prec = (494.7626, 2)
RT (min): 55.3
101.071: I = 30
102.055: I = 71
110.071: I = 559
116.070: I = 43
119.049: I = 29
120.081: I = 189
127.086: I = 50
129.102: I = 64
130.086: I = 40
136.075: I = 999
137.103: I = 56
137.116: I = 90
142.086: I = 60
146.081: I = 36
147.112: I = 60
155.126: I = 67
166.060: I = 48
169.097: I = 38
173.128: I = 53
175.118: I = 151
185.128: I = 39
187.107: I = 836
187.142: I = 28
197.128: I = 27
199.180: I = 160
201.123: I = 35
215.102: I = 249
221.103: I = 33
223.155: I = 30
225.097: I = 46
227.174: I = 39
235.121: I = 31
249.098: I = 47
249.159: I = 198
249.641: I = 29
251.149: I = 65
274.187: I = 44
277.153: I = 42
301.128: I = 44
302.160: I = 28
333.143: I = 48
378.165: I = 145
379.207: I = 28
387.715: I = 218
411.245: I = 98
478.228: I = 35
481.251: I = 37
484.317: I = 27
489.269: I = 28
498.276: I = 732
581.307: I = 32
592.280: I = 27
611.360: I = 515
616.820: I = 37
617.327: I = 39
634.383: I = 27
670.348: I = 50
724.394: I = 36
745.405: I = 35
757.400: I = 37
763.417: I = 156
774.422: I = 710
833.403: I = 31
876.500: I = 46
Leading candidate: DVYISHVR
Certainty: 0.99
Alternatives: -
Modified residues: none | Monoisotopic mass: 987.5138 Da | Cleavages seen: 6 of 7 | Observed mass: 987.511 Da | Order not shown by the fragments: D1-V2
Matched peaks: y1 175.118, y2 274.187, y3 411.245, y4 498.276, y4(2+) 249.641, y5 611.360, y6 774.422, y6(2+) 387.715, b2 215.102, b3 378.165, y4-NH3 481.251, y6-NH3 757.400, a2 187.107, IS-CO internal 173.128, IS internal 201.123, SH internal 225.097, YI-CO internal 249.159, YI internal 277.153, imm. H 110.071, imm. Y 136.075

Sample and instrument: The biological material was derived from Homo sapiens. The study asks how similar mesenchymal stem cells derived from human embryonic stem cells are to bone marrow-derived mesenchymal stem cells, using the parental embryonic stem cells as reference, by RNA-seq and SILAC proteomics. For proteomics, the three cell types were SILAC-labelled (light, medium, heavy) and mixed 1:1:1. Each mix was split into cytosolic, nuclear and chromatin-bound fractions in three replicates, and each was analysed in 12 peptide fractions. Sample details: material: cultured cells; method: SILAC triplex (light, medium, heavy), Q Exactive HCD DDA; mixed cell types: embryonic stem cells, embryonic stem cell-derived MSC, bone marrow-derived MSC; extract: chromatin-bound protein fraction; fraction: 8. The protein sample was treated with trypsin for digestion. Fragmentation type: HCD.